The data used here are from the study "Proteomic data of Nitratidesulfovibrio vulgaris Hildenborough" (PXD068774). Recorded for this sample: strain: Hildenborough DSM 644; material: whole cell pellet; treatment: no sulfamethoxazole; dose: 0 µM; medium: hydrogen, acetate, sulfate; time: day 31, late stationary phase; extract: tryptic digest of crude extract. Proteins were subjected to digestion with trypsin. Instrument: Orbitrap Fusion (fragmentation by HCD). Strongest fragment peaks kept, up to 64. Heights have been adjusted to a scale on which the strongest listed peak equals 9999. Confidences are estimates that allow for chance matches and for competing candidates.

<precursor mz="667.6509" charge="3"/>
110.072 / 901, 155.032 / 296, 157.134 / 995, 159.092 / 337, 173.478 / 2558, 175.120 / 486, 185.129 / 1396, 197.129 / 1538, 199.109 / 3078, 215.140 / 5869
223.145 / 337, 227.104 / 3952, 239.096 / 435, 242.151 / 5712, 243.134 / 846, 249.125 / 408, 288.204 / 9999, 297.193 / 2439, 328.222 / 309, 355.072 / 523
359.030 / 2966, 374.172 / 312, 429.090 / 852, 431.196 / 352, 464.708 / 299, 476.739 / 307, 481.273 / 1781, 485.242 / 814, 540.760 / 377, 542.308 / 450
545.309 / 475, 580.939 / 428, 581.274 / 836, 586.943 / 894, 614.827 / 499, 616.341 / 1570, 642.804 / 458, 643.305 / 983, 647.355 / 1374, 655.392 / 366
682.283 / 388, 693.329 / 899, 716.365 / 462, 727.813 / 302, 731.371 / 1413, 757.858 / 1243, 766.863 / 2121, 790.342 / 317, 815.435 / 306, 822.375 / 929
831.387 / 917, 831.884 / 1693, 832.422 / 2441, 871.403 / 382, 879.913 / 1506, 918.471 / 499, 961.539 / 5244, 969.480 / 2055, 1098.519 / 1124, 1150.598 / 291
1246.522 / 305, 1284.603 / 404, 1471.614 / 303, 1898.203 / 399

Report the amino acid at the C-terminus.
Arginine, R.

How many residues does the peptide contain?
Residues: 17.

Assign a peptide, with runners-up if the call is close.
1) ELPEFTWEHTDAAADLR: firm

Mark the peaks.
110.07 = immonium H, 159.09 = immonium W, 175.12 = y1+, 199.11 = internal PE-CO, 215.14 = a2+, 227.10 = internal PE, 243.13 = b2+, 249.13 = internal FT, 288.20 = y2+, 374.17 = internal PEF, 485.24 = y9++, 540.76 = y10-H2O++, 545.31 = y5+, 586.94 = y15+++, 616.34 = y6+, 642.80 = y11++, 693.33 = y12++, 731.37 = y7+, 757.86 = y13-H2O++, 766.86 = y13++, 790.34 = internal PEFTWE, 822.38 = y14-H2O++, 831.39 = y14++, 831.88 = y14++ isotope, 832.42 = y8+, 871.40 = y15-NH3++, 879.91 = y15++, 969.48 = y9+, 1098.52 = y10+, 1284.60 = y11+